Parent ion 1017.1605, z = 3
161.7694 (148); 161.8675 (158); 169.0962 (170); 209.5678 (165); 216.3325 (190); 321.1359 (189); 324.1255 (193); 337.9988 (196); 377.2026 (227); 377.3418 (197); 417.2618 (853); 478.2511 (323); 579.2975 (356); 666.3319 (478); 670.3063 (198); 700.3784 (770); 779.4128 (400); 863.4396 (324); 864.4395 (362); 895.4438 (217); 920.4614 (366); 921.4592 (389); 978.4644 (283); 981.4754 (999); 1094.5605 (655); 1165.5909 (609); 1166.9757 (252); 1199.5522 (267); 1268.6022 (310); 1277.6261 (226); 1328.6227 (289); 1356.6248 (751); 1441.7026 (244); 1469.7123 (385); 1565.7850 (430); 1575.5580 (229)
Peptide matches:
* RFIPADYGYDSALTDAQAISDLSTTTEK | high
Matched intensity: 73%
Protein match: YD repeat protein (Fjoh_0606, A5FMC0)
Measured neutral mass: 3048.460 Da
Peaks accounted for:
mz,ion
981.4754,y_9
417.2618,b_3
700.3784,b_6
1356.6248,b_12
1094.5605,y_10
1165.5909,y_11
666.3319,y_6
779.4128,y_7
921.4592,b_8+i
1469.7123,b_13
920.4614,b_8
579.2975,y_5
863.4396,b_7
478.2511,y_4
1268.6022,y_24^2
1328.6227,b_25-NH3^2
978.4644,b_18^2
377.2026,y_3
1277.6261,b_24-H2O^2
670.3063,b_12-NH3^2
169.0962,internal-PA

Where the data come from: Origin (species): Flavobacterium johnsoniae UW101. Conditions of this sample: strain: UW101; extract: SDS-PAGE gel bands, trypsin digest. Peptides were produced with trypsin as the protease. Spectra were acquired on Orbitrap Fusion Lumos.